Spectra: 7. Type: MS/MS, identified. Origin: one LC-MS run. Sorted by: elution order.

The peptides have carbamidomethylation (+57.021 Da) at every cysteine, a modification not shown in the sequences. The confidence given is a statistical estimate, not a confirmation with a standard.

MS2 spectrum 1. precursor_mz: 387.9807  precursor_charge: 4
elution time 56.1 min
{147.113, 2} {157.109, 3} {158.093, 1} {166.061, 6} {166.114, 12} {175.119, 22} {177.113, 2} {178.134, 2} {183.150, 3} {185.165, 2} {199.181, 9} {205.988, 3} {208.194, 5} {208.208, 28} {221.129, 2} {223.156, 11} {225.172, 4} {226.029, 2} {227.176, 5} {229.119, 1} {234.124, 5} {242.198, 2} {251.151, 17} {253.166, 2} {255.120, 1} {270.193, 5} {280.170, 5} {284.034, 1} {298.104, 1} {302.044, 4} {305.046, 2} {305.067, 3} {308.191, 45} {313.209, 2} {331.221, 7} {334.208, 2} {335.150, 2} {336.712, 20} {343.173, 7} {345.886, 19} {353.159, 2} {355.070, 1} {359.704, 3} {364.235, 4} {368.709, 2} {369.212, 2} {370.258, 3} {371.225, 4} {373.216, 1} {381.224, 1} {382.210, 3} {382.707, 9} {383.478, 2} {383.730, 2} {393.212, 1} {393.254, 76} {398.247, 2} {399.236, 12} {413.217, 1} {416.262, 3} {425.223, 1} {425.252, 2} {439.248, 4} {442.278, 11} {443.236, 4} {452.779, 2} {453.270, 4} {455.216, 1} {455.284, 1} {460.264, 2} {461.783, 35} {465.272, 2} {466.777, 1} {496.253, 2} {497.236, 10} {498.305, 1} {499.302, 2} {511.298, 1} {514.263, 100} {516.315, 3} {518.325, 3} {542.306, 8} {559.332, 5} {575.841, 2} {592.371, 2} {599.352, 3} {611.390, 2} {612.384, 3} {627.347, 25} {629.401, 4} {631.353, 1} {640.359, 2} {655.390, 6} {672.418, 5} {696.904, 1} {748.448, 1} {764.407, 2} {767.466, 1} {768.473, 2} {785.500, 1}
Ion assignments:
ion	m/z
y_1 +R	175.119
y_2 +R	331.221
y_2 2+	166.114
y_3 +E	460.264
y_4 +V	559.332
y_4 2+	280.170
y_5 +L	672.418
y_5 2+	336.712
y_6 +L	785.500
y_6 2+	393.254
y_7 2+ +H	461.783
y_7 3+	308.191
y_8 2+ +L	518.325
y_8 3+	345.886
y_9 2+ +D	575.841
y_10 2+ +E	640.359
y_11 2+ +I	696.904
b_2 +RI	270.193
b_3 +E	399.236
b_4 +D	514.263
b_5 +L	627.347
b_6 +H	764.407
b_6 2+	382.707
b_7 2+ +L	439.248
y_1-H2O	157.109
y_1-NH3	158.093
y_2-H2O	313.209
y_3-NH3	443.236
y_4-NH3	542.306
y_5-NH3	655.390
y_6-NH3	768.473
y_7-H2O 2+	452.779
y_7-NH3 2+	453.270
y_10-H2O 2+	631.353
b_2-NH3	253.166
b_3-H2O	381.224
b_3-NH3	382.210
b_4-H2O	496.253
b_4-NH3	497.236
a_2	242.198
a_5	599.352
prec-H2O 4+	383.478
int. LL-CO	199.181
int. LH-CO	223.156
int. LL	227.176
int. DL	229.119
int. LH	251.151
int. LHL	364.235
int. LLVE	455.284
int. LVER	498.305
prec-H2O 4+ M+1	383.730
Interpretation: RIEDLHLLVERR
Estimated probability: 99%

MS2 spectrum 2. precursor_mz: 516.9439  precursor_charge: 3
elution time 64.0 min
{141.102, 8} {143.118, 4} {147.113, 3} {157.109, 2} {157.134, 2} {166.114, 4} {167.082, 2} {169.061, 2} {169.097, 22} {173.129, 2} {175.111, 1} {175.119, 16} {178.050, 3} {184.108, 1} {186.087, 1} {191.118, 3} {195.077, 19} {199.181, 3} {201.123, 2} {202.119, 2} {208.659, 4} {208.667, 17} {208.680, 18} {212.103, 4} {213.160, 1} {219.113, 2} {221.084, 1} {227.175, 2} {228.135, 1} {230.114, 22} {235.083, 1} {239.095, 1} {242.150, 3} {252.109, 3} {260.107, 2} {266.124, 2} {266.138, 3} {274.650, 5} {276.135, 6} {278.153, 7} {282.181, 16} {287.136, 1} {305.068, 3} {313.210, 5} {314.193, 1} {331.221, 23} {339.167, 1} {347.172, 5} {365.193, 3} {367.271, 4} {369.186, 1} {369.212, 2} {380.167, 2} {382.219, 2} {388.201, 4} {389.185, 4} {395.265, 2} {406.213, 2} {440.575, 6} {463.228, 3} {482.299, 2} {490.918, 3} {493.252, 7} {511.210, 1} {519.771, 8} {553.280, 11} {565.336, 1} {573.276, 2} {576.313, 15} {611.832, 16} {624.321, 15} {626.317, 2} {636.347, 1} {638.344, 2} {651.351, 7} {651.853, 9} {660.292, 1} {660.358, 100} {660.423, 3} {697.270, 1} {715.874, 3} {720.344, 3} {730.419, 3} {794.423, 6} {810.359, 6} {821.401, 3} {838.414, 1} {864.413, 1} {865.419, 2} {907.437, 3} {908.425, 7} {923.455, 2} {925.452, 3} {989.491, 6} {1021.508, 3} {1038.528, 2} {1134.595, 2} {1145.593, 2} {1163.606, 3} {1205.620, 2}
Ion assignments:
ion	m/z
y_1 +R	175.119
y_2 +R	331.221
y_2 2+	166.114
y_6 2+	369.186
y_7 +T	838.414
y_8 +S	925.452
y_8 2+	463.228
y_9 +L	1038.528
y_9 2+	519.771
y_10 2+ +L	576.313
y_11 2+ +A	611.832
y_12 2+ +P	660.358
y_12 3+	440.575
b_2 +TQ	230.114
y_1-H2O	157.109
y_2-H2O	313.210
y_2-NH3	314.193
y_5-NH3	573.276
y_6-NH3	720.344
y_8-H2O	907.437
y_8-NH3	908.425
y_9-NH3	1021.508
y_10-NH3	1134.595
y_11-NH3	1205.620
y_12-H2O 2+	651.351
y_13-NH3 2+	715.874
b_2-H2O	212.103
a_2	202.119
int. PA-CO	141.102
int. PA	169.097
int. LS-CO	173.129
int. LL-CO	199.181
int. LS	201.123
int. LL	227.175
int. PAL	282.181
int. PALL	395.265
int. PALLS	482.299
y_12-H2O 2+ M+1	651.853
Interpretation: TQPALLSTFSGDRR
Estimated probability: 99%
Probably mixed in: LNHQMEGLAFQMK, 3+, precursor 516.26. Ions: y_1 147.113, b_2 228.135, y_2 278.153, b_3 365.193, y_3 406.213, b_4 493.252, y_4 553.280, y_5 624.321, y_7 794.423, b_7 810.359

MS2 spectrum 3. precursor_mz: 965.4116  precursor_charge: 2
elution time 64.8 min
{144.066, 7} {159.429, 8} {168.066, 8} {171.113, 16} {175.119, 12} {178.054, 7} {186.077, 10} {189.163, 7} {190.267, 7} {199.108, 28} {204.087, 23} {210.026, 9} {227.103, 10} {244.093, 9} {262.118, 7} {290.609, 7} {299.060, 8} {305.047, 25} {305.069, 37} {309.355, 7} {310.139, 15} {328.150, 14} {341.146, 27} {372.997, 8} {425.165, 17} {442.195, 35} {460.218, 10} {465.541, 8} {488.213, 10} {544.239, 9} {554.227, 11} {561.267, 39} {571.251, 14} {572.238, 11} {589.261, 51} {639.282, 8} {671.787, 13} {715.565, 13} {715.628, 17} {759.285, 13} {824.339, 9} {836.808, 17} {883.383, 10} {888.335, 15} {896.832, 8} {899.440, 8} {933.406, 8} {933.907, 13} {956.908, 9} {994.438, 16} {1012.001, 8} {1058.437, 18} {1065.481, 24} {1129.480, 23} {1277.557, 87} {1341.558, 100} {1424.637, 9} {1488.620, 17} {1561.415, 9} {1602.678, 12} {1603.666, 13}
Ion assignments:
ion	m/z
y_1 +R	175.119
y_5	759.285
y_6 +E	888.335
y_8 +GL	1058.437
y_9 +A	1129.480
y_11 +PD	1341.558
y_12 +F	1488.620
y_13 +N	1602.678
b_2 +TP	199.108
b_3 +E	328.150
b_4 +N	442.195
b_5 +F	589.261
y_6-CH4SO	824.339
y_8-CH4SO	994.438
y_9-CH4SO	1065.481
y_11-CH4SO	1277.557
b_3-H2O	310.139
b_4-NH3	425.165
b_5-H2O	571.251
b_5-NH3	572.238
a_2	171.113
a_5	561.267
prec-CH4SO 2+	933.406
prec-NH3 2+	956.908
int. PE	227.103
int. EN	244.093
int. NF	262.118
int. PEN	341.146
int. PENF	488.213
prec-CH4SO 2+ M+1	933.907
Interpretation: TPENFPDAGLEM[Oxidation]NYCR
Estimated probability: 99%

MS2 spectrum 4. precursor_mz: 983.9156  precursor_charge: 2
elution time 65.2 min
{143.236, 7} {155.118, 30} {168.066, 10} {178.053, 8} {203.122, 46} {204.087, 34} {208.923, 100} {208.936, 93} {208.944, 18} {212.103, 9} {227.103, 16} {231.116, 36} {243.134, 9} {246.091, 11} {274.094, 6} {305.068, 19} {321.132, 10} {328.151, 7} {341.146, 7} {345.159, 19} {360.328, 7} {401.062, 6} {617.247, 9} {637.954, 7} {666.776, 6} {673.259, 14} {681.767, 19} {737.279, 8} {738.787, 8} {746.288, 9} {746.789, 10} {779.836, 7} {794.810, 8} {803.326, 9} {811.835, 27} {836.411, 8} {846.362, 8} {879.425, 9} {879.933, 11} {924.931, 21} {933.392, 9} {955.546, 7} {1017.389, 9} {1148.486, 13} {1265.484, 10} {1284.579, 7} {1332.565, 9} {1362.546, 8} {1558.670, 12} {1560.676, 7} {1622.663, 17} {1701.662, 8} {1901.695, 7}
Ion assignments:
ion	m/z
y_7	846.362
y_10 +NTS	1148.486
y_14	1622.663
y_14 2+	811.835
b_2 +VM	231.116
b_3 +N	345.159
y_2-H2O	243.134
y_12-CH4SO	1332.565
y_14-CH4SO	1558.670
y_14-CH4SO 2+	779.836
y_14-NH3 2+	803.326
a_2	203.122
int. PET	328.151
int. NPE	341.146
Interpretation: VMNPETM[Oxidation]NTSGHDFEEL
Estimated probability: 90%

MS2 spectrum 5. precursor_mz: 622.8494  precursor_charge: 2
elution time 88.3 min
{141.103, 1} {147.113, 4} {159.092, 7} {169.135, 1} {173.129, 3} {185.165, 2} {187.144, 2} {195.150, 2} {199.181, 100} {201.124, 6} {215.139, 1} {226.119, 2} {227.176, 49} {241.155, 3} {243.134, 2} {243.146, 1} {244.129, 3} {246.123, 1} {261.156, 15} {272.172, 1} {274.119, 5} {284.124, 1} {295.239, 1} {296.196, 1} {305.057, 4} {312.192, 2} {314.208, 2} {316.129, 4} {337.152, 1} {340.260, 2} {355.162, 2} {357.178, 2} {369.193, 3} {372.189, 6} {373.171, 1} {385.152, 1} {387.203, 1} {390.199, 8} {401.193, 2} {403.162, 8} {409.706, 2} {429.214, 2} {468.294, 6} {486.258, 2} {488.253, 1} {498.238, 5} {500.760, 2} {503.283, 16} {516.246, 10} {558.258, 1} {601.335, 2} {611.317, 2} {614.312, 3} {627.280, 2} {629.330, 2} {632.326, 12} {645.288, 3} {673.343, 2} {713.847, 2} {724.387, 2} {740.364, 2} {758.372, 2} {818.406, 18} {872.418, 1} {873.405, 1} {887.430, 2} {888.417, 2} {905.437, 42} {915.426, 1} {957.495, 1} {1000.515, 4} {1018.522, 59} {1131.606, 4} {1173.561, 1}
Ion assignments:
ion	m/z
y_1 +K	147.113
y_2 +N	261.156
y_3 +E	390.199
y_4 +L	503.283
y_5 +E	632.326
y_6 +W	818.406
y_6 2+	409.706
y_7 +S	905.437
y_8 +L	1018.522
y_9 +I	1131.606
b_2 +LI	227.176
b_3 +L	340.260
y_2-H2O	243.146
y_2-NH3	244.129
y_3-H2O	372.189
y_3-NH3	373.171
y_4-NH3	486.258
y_5-H2O	614.312
y_6-NH3 2+	401.193
y_7-H2O	887.430
y_7-NH3	888.417
y_8-H2O	1000.515
y_8-H2O 2+	500.760
a_2	199.181
int. LS-CO	173.129
int. LS	201.124
int. EL-CO	215.139
int. EL	243.134
int. SW-CO	246.123
int. SW	274.119
int. ILS-H2O	296.196
int. ILS	314.208
int. WE	316.129
int. LEN	357.178
int. LSW-H2O	369.193
int. SWE-H2O	385.152
int. LSW	387.203
int. SWE	403.162
int. WEL	429.214
int. LSWE	516.246
int. WELE	558.258
imm(W)	159.092
Interpretation: LILSWELENK
Estimated probability: 99%

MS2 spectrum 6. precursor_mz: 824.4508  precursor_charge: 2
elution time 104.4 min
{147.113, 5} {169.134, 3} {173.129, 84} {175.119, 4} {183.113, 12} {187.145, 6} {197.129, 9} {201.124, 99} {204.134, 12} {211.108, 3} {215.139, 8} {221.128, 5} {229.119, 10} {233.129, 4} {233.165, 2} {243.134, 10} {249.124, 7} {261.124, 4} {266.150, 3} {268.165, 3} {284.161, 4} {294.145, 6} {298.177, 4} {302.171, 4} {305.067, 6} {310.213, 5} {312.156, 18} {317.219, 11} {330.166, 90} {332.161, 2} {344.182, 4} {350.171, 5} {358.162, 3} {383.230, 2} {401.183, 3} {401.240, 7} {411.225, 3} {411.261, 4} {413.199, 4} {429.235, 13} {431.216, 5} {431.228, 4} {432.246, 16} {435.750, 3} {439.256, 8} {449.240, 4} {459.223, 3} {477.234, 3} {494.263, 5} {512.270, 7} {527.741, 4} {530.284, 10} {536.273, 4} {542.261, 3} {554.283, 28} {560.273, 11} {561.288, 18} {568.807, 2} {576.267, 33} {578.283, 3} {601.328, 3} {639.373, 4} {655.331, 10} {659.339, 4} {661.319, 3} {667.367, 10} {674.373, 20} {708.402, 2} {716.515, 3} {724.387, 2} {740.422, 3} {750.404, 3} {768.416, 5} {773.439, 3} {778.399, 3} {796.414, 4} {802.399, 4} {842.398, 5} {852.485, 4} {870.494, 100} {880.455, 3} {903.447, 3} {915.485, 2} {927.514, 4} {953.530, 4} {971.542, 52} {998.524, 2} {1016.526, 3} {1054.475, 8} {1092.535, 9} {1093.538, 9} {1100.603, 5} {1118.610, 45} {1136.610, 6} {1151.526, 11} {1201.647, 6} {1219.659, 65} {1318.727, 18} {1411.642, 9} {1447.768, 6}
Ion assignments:
ion	m/z
y_1 +K	147.113
y_2 +G	204.134
y_3 +I	317.219
y_4 +D	432.246
y_5 +E	561.288
y_6 +I	674.373
y_7 +V	773.439
y_8 +P	870.494
y_8 2+	435.750
y_9 +T	971.542
y_10 +F	1118.610
y_11 +T	1219.659
y_12 +V	1318.727
y_13 +E	1447.768
y_13 2+	724.387
b_2 +SL	201.124
b_3 +E	330.166
b_4 +V	429.235
b_5 +T	530.284
b_7 +FT	778.399
y_8-H2O	852.485
y_9-H2O	953.530
y_10-H2O	1100.603
y_11-H2O	1201.647
y_11-H2O 2+	601.328
b_2-H2O	183.113
b_3-H2O	312.156
b_4-H2O	411.225
b_5-H2O	512.270
b_6-H2O	659.339
a_2	173.129
a_3	302.171
a_4	401.240
a_7	750.404
int. PV-CO	169.134
int. PV	197.129
int. EV-H2O	211.108
int. LE-CO	215.139
int. TF-CO	221.128
int. EV	229.119
int. LE	243.134
int. TF	249.124
int. TPV	298.177
int. PVI	310.213
int. TFT-H2O	332.161
int. TFT	350.171
int. IED	358.162
int. TPVI	411.261
int. PVIE	439.256
int. VTFT	449.240
int. EVTF	477.234
int. PVIED	554.283
int. PVIEDI	667.367
Interpretation: SLEVTFTPVIEDIGK
Estimated probability: 99%

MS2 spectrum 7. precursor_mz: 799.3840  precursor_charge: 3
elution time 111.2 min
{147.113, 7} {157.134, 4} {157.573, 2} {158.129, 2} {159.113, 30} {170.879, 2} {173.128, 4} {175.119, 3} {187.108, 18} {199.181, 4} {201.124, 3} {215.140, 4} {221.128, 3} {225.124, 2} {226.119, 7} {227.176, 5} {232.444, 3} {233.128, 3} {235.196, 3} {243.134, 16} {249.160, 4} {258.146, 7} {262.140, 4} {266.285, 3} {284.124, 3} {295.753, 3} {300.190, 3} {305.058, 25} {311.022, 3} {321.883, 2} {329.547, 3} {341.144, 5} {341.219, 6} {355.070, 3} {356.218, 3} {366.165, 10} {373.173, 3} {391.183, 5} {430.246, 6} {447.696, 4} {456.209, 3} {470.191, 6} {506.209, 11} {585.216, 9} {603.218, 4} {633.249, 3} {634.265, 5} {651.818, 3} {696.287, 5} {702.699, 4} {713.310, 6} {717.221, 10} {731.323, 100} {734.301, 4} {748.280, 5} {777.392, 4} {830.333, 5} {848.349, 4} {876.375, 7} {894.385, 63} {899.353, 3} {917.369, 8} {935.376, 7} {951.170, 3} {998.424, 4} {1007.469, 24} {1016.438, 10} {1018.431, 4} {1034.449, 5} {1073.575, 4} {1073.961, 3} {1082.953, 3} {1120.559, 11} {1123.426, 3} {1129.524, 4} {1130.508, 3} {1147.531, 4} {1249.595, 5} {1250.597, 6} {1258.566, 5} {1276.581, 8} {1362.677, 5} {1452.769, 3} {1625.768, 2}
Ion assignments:
ion	m/z
y_1 +K	147.113
y_2 +D	262.140
y_3 +E	391.183
y_4 +D	506.209
y_5 +Q	634.265
y_6 +P	731.323
y_6 2+	366.165
y_7 +Y	894.385
y_7 2+	447.696
y_8 +L	1007.469
y_9 +I	1120.559
y_10 +E	1249.595
y_11 +L	1362.677
b_2 +SV	187.108
b_3 +A	258.146
b_7	734.301
b_8 +N	848.349
b_9 +S	935.376
b_10 +V	1034.449
b_11 +L	1147.531
b_12 +E	1276.581
y_3-H2O	373.173
y_6-H2O	713.310
y_7-H2O	876.375
b_5-H2O	456.209
b_8-H2O	830.333
b_9-H2O	917.369
b_10-H2O	1016.438
b_11-H2O	1129.524
b_11-NH3	1130.508
b_12-H2O	1258.566
a_2	159.113
int. IL-CO	199.181
int. LE-CO	215.140
int. LE-H2O	225.124
int. PQ	226.119
int. IL	227.176
int. LE	243.134
int. SVL	300.190
int. PQD	341.144
int. LEI	356.218
int. PQDE	470.191
int. PQDED	585.216
y_10 M+1	1250.597
Interpretation: SVASEEMNSVLEILYPQDEDK
Estimated probability: 90%

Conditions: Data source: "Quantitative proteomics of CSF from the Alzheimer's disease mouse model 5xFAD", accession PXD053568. Species of origin: Mus musculus. The study tests how amyloid pathology in the 5xFAD Alzheimer's disease mouse model changes the cerebrospinal fluid proteome, using an improved CSF collection method. CSF from 7-month-old 5xFAD mice and wild-type littermates (n = 5 each) was analysed by label-free LC-MS/MS with both data-dependent and data-independent acquisition. Conditions of this sample: material: cerebrospinal fluid. The protease used was trypsin. Precursors were fragmented using HCD; instrument: Q Exactive HF.